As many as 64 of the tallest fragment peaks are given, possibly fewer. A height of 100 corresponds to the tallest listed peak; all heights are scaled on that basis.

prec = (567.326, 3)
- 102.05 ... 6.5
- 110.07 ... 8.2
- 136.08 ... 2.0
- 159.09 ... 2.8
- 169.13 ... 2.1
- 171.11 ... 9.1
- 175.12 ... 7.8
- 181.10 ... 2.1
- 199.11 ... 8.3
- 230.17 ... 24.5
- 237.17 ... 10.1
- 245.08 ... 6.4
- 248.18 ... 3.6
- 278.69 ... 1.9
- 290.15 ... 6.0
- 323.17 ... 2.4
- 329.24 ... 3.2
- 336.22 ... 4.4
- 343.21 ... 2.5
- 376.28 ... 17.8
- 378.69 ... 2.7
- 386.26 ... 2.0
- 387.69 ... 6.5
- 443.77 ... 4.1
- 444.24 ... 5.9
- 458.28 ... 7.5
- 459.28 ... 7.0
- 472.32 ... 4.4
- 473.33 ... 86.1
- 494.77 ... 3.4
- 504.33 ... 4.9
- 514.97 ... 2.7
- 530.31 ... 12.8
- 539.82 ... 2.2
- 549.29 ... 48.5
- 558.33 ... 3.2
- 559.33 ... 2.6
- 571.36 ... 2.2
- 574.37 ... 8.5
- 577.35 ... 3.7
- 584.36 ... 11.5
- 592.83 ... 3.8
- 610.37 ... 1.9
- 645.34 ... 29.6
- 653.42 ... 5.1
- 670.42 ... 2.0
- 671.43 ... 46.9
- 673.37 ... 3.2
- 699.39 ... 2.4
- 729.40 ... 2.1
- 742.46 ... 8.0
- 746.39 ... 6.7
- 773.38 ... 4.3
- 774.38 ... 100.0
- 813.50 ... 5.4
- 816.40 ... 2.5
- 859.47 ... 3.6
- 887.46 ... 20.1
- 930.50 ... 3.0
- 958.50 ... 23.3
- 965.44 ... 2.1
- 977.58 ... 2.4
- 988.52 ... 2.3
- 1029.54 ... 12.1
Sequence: [+229.1629]-AGTAN[+0.9840]ELAAPTPK[+229.1629] - 99%
Theoretical neutral mass: 1698.9558 Da
Explained intensity: 71%
Backbone bonds with an ion: 10 of 12
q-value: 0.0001
Taxon: Felis catus
Neutral mass: 1698.956 Da
Order not fixed by the main ion series: A1-T3
Interpreted peaks:
774.38  b6
473.33  y2
671.43  y4
645.34  b5
230.17  intact tag
958.50  b8
887.46  b7
376.28  y1
530.31  b4
1029.54  b9
237.17  y2(2+)
171.11  int PT-CO
574.37  y3
199.11  int PT
742.46  y5
459.28  b3
746.39  a6
102.05  immonium E
245.08  int N[+0.9840]E
813.50  y6
653.42  y4-H2O
336.22  y4(2+)
859.47  a7
930.50  a8
181.10  int PT-H2O
278.69  y3-H2O(2+)

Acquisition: Derived from Felis catus. The sample: material: kidney cortex. Protein cleavage by trypsin. The mass spectrometer was Orbitrap Fusion Lumos.